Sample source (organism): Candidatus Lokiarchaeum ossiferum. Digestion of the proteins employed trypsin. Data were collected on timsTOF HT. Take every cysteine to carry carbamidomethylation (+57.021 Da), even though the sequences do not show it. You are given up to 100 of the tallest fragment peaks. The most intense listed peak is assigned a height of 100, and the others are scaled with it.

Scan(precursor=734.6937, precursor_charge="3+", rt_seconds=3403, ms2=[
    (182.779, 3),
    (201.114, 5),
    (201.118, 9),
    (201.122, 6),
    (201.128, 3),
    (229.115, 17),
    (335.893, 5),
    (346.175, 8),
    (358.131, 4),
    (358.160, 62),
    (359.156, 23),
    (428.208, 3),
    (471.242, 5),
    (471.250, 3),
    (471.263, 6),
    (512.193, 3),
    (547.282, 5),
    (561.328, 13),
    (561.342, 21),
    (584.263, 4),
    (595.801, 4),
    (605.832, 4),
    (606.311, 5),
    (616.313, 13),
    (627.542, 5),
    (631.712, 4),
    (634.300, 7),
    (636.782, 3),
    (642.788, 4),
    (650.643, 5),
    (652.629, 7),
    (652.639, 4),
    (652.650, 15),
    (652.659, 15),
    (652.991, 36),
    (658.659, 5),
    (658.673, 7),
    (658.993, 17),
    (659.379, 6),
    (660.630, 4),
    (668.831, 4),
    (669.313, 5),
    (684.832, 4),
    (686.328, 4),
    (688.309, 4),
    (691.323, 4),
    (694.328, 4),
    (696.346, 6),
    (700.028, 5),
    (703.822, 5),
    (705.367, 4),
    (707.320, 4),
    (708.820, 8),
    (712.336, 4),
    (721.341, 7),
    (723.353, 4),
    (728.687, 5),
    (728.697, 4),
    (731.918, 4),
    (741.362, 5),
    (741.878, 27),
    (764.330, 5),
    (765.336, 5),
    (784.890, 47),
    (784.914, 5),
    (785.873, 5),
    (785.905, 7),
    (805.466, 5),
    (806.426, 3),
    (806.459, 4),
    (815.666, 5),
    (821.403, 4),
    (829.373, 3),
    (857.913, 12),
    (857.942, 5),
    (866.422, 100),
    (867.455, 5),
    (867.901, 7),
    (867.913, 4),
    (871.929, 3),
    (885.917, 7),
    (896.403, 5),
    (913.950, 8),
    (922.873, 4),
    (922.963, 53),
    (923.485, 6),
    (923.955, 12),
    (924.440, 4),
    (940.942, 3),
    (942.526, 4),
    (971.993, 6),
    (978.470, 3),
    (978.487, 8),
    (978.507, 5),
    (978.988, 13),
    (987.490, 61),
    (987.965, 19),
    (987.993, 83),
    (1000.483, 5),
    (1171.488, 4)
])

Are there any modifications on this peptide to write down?
No, none.

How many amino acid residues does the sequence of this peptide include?
18 amino acid residues.

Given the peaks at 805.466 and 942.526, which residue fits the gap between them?
The gap amounts to 137.060; the matching residue is histidine (H) at residue mass 137.059.

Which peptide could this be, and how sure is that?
{"DIELYSLCEHHMLPFIGK": "99%"}

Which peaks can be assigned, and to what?
561.342 -> y5, 805.466 -> y7, 942.526 -> y8, 684.832 -> y11^2, 741.362 -> y12^2, 784.890 -> y13^2, 866.422 -> y14^2, 922.963 -> y15^2, 987.490 -> y16^2, 658.659 -> y16^3, 229.115 -> b2, 358.160 -> b3, 471.242 -> b4, 634.300 -> b5, 721.341 -> b6, 595.801 -> y10-18^2, 857.913 -> y14-17^2, 913.950 -> y15-18^2, 978.487 -> y16-18^2, 978.988 -> y16-17^2, 201.122 -> a2, 606.311 -> a5, 728.697 -> p-18^3, 987.993 -> y16^2 13C